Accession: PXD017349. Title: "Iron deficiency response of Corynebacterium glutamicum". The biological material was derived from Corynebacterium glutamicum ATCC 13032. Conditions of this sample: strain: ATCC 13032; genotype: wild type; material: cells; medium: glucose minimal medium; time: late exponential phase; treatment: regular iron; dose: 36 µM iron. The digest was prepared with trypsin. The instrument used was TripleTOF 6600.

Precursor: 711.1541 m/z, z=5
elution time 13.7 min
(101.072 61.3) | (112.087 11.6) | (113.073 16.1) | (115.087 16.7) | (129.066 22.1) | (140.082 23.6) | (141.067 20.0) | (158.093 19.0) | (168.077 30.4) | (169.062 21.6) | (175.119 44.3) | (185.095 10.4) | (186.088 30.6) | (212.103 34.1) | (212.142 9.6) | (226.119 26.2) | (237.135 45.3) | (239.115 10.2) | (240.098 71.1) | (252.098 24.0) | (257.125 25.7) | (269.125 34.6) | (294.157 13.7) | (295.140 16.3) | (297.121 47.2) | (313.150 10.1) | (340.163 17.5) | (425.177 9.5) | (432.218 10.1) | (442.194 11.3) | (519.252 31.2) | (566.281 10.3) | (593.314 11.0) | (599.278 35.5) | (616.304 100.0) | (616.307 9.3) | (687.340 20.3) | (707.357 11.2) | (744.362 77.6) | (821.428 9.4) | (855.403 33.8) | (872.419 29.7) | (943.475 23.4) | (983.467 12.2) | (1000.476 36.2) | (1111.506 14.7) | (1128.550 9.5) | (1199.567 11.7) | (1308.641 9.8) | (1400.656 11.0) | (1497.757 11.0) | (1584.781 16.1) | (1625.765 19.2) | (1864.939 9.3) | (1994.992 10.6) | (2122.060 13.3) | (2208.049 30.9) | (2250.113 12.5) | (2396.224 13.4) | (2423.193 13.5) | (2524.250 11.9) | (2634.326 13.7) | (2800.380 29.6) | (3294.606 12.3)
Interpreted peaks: 175.119 is y1 | 432.218 is y3 | 519.252 is y4 | 616.304 is y5 | 687.340 is y6 | 744.362 is y7 | 872.419 is y8 | 943.475 is y9 | 1000.476 is y10 | 1128.550 is y11 | 1199.567 is y12 | 1400.656 is y15 | 1625.765 is y17 | 2208.049 is y23 | 2800.380 is y29 | 186.088 is b2 | 257.125 is b3 | 599.278 is y5-NH3 | 855.403 is y8-NH3 | 983.467 is y10-NH3 | 1111.506 is y11-NH3 | 168.077 is b2-H2O | 169.062 is b2-NH3 | 239.115 is b3-H2O | 240.098 is b3-NH3 | 297.121 is b4-NH3 | 425.177 is b6-NH3 | 101.072 is a1 | 158.093 is a2 | 129.066 is int GA | 212.103 is int GGP | 226.119 is int PQ | 295.140 is int PSQ-H2O | 313.150 is int PSQ | 340.163 is int PQGG | 442.194 is int PSQE | 593.314 is int PRPQGG | 112.087 is imm R-NH3
Plausible peptides:
1) QGAGAGGPRPQGGPRPQGGSRPQGGSAQGAQGAPSQER: 90%
Modified residues: none
Chemical formula: C142H231N57O51
Calculated mass: 3550.7234 Da
Mass error: +3.0 ppm
Backbone bonds with an ion: 17 of 37
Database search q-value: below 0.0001